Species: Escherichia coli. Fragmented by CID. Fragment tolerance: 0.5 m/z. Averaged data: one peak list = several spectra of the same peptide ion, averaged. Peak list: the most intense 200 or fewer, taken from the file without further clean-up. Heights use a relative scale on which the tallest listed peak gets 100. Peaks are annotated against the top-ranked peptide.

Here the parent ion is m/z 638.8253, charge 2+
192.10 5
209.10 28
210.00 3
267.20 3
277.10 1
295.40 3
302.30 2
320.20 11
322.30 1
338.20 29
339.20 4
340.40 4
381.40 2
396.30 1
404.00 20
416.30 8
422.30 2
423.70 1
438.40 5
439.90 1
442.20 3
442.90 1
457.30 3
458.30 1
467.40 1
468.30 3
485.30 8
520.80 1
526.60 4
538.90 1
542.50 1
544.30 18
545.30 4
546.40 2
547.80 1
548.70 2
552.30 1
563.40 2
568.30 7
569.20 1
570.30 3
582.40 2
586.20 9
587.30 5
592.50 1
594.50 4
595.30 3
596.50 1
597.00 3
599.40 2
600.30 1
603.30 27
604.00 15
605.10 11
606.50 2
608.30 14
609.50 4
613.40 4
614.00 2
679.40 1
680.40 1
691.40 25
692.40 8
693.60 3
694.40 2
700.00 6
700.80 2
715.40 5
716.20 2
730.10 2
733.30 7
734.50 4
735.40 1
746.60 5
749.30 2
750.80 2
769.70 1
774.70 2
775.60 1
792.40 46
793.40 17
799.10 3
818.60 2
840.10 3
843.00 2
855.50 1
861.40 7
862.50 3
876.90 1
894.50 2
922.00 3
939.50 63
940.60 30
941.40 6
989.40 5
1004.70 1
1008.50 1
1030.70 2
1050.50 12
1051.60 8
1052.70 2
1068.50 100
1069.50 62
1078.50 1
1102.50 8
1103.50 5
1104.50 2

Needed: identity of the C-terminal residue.
Arginine, written R.

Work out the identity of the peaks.
416.30 y3 +QLR; 544.30 y4 +Q; 691.40 y5 +F; 792.40 y6 +T; 939.50 y7 +F; 1068.50 y8 +E; 603.30 y9^2+ +H; 209.10 b2 +AH; 338.20 b3 +E; 485.30 b4 +F; 586.20 b5 +T; 733.30 b6 +F; 861.40 b7 +Q; 989.40 b8 +Q; 1102.50 b9 +L; 1050.50 y8-18; 320.20 b3-18; 568.30 b5-18; 715.40 b6-18; 457.30 a4; 545.30 y4 isotope; 569.20 b5-18 isotope; 692.40 y5 isotope; 793.40 y6 isotope; 862.50 b7 isotope; 940.60 y7 isotope; 1051.60 y8-18 isotope; 1069.50 y8 isotope; 1103.50 b9 isotope

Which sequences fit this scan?
AHEFTFQQLR (high, 99%)

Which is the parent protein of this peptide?
Dihydroorotate dehydrogenase (quinone) (pyrD, P0A7E1), residues 18 to 27.

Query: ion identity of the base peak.
Identity of m/z 1068.50: y8 - the last 8 residues (EFTFQQLR), charge 1+.